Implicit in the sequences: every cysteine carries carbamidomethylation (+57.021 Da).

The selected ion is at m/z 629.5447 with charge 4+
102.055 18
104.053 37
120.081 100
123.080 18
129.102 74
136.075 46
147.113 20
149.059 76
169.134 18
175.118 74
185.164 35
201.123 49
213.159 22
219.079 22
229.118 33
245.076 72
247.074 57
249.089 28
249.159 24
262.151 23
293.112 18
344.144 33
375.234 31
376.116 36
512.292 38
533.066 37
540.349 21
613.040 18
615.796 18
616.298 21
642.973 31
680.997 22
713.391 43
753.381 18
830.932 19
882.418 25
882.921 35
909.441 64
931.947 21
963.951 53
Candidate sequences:
* MDEVIYEEFKGTGNM[Oxidation]ELHLSR with an M+1 precursor (confident, 99%)
PTMs: oxidation on M15
Chemical formula: C108H168N28O37S2
Theoretical neutral mass: 2513.1567 Da
Share of listed intensity explained: 67%
Bond coverage: 10 of 20
Observed mass: 2514.150 Da (M+1 peak)
Stretches of unproven order: M1-D2, V4-I5, F9-K10, G11-L17
Ion assignments: Imm-E at 102.06, Imm-M at 104.05, Imm-F at 120.08, Imm-Y at 136.08, y1 at 175.12, internal VI-CO at 185.16, internal LS at 201.12, internal VI at 213.16, a2 at 219.08, internal EV at 229.12, internal DE at 245.08, b2 at 247.07, y2 at 262.15, internal YE at 293.11, internal DEV at 344.14, y3 at 375.23, b3 at 376.12, y4 at 512.29, y11²⁺ at 615.80, y11²⁺ iso1 at 616.30, y16³⁺ at 642.97, y13²⁺ at 753.38, y15²⁺ at 882.42, y15²⁺ iso1 at 882.92, y16-CH4SO²⁺ at 931.95, y16²⁺ at 963.95

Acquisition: Enzyme used for proteolysis: trypsin. Data acquired on Q Exactive HF.